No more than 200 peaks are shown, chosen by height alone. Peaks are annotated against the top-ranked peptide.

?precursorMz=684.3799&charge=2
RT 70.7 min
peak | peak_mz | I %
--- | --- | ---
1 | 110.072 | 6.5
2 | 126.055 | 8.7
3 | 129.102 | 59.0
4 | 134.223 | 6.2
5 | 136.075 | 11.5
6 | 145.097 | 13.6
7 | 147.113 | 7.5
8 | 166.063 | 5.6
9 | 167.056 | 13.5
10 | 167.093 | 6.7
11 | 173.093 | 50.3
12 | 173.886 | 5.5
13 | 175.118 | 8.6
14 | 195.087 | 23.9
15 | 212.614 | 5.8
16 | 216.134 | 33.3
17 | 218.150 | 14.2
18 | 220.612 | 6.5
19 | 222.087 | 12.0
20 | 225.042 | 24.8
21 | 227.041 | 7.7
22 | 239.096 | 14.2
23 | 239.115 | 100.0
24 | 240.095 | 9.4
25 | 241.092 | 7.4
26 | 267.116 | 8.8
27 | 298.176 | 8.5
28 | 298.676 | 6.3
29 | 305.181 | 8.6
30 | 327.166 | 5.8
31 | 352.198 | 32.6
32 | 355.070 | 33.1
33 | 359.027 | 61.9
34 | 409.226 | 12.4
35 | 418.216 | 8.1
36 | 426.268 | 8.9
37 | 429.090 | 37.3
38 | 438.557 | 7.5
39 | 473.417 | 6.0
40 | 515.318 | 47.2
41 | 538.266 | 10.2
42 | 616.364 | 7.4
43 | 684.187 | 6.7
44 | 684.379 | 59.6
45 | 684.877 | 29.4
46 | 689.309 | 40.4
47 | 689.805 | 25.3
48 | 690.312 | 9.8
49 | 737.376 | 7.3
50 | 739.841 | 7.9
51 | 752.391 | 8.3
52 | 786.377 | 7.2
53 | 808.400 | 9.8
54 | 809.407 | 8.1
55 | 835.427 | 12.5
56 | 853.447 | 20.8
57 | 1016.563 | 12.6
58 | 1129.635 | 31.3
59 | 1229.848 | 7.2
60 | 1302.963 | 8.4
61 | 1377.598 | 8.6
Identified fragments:
218.150	y(2) +KA
305.181	y(3) +S
515.318	y(5) +PL
616.364	y(6) +T
1016.563	y(10)
1129.635	y(11) +L
239.115	b(2) +TH
352.198	b(3) +L
409.226	b(4) +G
538.266	b(5) +E
752.391	b(7) +TL
853.447	b(8) +T
835.427	b(8)-H2O
418.216	b(8)-H2O(2+)
684.379	precursor(2+)
298.176	int PLS
426.268	int PLSK
110.072	imm. H
684.877	precursor(2+)+i
First choice: THLGETLTPLSKA (near certain, 99%)
PTMs: none
Error: -0.3 ppm
Bonds covered: 8 of 12
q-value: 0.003
Source protein: Neurosecretory protein VGF (Vgf, Q0VGU4)
Measured neutral mass: 1366.745 Da
Specificity: one end was not made by the enzyme
Residues whose order the peaks leave open: T1-H2, T6-L7, P9-L10, K12-A13

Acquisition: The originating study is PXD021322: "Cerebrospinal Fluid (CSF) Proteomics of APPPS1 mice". Sample from Mus musculus. Cleavage enzyme: trypsin. The instrument was Q Exactive, and the fragmentation method was HCD.